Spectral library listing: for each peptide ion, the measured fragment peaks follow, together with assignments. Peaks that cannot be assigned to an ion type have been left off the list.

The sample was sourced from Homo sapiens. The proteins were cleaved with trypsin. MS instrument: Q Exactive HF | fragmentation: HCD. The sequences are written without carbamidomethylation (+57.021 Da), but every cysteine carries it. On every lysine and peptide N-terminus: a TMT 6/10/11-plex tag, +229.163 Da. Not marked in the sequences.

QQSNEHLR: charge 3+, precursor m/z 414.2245
110.072	100	imm. H
112.087	16	imm. R-NH3
158.092	21	y(1)-NH3
175.119	96	y(1)
213.134	14	y(3)++
223.155	8	int(HL-CO)
230.170	70	whole tag
249.098	22	int(EH-H2O)
251.150	11	int(HL)
267.108	8	int(EH)
268.650	4	y(4)-H2O++
271.176	10	y(2)-NH3
288.203	54	y(2)
330.233	30	a(1)
358.229	69	b(1)
381.152	4	int(NEH)
408.235	4	y(3)-NH3
425.261	35	y(3)
458.293	13	a(2)
469.262	5	b(2)-NH3
486.287	46	b(2)
536.293	10	y(4)-H2O
545.325	5	a(3)
554.304	15	y(4)
573.319	9	b(3)
651.320	5	y(5)-NH3
668.346	9	y(5)
670.335	5	b(4)-NH3
687.363	11	b(4)
755.378	6	y(6)
ID confidence: 99%

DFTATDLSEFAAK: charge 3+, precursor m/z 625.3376
120.081	62	imm. F
183.113	4	int(LS-H2O)
189.087	6	int(TD-CO)
191.118	8	int(FA-CO)
199.071	9	int(TD-H2O)
201.123	9	int(LS)
217.082	16	int(TD)
219.113	4	int(FA)
230.170	28	whole tag
231.113	4	int(FT-H2O)
249.123	4	int(FT)
345.197	20	b(1)
359.249	2	y(1)-NH3
364.150	2	int(SEF)
376.275	47	y(1)
447.312	78	y(2)
464.271	7	a(2)
492.265	19	b(2)
518.350	56	y(3)
565.318	5	a(3)
575.303	15	b(3)-H2O
593.313	40	b(3)
636.355	6	a(4)
646.340	5	b(4)-H2O
664.350	37	b(4)
665.418	26	y(4)
737.403	3	a(5)
747.387	8	b(5)-H2O
765.397	15	b(5)
776.450	2	y(5)-H2O
794.461	5	y(5)
862.414	8	b(6)-H2O
880.424	100	b(6)
881.491	4	y(6)
993.509	7	b(7)
1062.530	12	b(8)-H2O
1080.541	4	b(8)
1191.573	2	b(9)-H2O
1209.583	3	b(9)
ID confidence: 99%

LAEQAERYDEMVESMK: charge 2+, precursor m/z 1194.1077
230.170	100	whole tag
315.259	13	a(1)
343.254	19	b(1)
376.276	41	y(1)
386.297	3	a(2)
414.291	14	b(2)
507.316	14	y(2)
515.339	5	a(3)
543.334	18	b(3)
576.338	3	y(3)-H2O
594.349	26	y(3)
643.398	5	a(4)
653.335	4	b(9)++
671.393	14	b(4)
723.391	12	y(4)
742.430	8	b(5)
758.870	5	y(10)++
822.460	8	y(5)
871.471	10	b(6)
897.433	4	b(13)++
953.499	8	y(6)
1010.549	6	b(7)-NH3
1027.575	4	b(7)
1064.530	4	y(7)-H2O
1082.544	13	y(7)
1185.095	3	p-H2O++
1185.595	9	p-NH3++
1197.567	5	y(8)
1288.642	7	b(9)-NH3
1305.663	23	b(9)
1360.631	3	y(9)
1417.680	4	b(10)-NH3
1765.861	5	a(13)
1793.863	7	b(13)
ID confidence: 99%

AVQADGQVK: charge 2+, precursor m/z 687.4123
186.087	2	int(GQ)
228.134	4	int(VQ)
230.170	100	whole tag
273.212	32	a(1)
299.171	3	int(VQA)
301.114	2	int(DGQ)
301.207	65	b(1)
359.249	2	y(1)-NH3
372.151	3	int(QADG)
372.281	17	a(2)
376.276	46	y(1)
400.276	35	b(2)
475.344	21	y(2)
500.339	9	a(3)
528.334	35	b(3)
571.377	4	a(4)
599.372	11	b(4)
603.403	4	y(3)
642.415	2	y(4)-H2O
643.396	3	y(4)-NH3
660.424	54	y(4)
678.898	3	p-NH3++
697.371	2	b(5)-NH3
714.398	42	b(5)
771.420	9	b(6)
775.451	12	y(5)
846.488	16	y(6)
871.484	10	a(7)
899.478	26	b(7)
956.535	3	y(7)-H2O
957.520	6	y(7)-NH3
970.551	2	a(8)
974.547	9	y(7)
998.547	8	b(8)
1073.615	9	y(8)
ID confidence: 99%

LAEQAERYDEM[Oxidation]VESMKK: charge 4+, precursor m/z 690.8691
136.076	16	imm. Y
230.170	100	whole tag
315.259	10	a(1)
343.254	16	b(1)
376.276	26	y(1)
414.292	15	b(2)
432.791	7	y(3)++
476.307	20	y(4)++
514.290	11	b(7)++
540.829	11	y(5)++
543.334	21	b(3)
590.363	12	y(6)++
653.335	42	b(9)++
671.393	21	b(4)
674.869	58	p-CH4SO++++
675.120	62	p-CH4SO++++ 13C
717.857	10	b(10)++
742.430	14	b(5)
871.472	12	b(6)
1010.547	7	b(7)-NH3
ID confidence: 99%

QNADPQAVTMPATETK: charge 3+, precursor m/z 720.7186
141.102	6	int(PA-CO)
169.097	6	int(PA)
183.113	3	int(VT-H2O)
198.124	2	int(PQ-CO)
201.123	3	int(VT)
213.087	1	int(DP)
226.118	27	int(PQ)
230.170	17	whole tag
252.134	4	int(PAT-H2O)
254.150	5	int(AVT-H2O)
270.145	2	int(PAT)
272.159	3	int(AVT)
297.156	6	int(PQA)
330.233	1	a(1)
341.145	2	int(DPQ)
358.228	5	b(1)
376.275	12	y(1)
399.187	1	int(PATE)
429.250	1	y(6)-H2O++
438.256	1	y(6)++
459.313	1	y(2)-H2O
472.272	7	b(2)
477.323	17	y(2)
515.314	2	a(3)
543.309	9	b(3)
588.355	2	y(3)-H2O
606.366	8	y(3)
641.308	3	b(4)-NH3
658.335	100	b(4)
689.403	1	y(4)-H2O
707.413	11	y(4)
755.388	5	b(5)
778.451	7	y(5)
855.452	3	a(6)
857.493	3	y(6)-H2O
875.503	29	y(6)
883.447	13	b(6)
926.490	2	a(7)
954.484	8	b(7)
1006.545	2	y(7)
1053.553	2	b(8)
1107.593	2	y(8)
1136.589	2	b(9)-H2O
ID confidence: 99%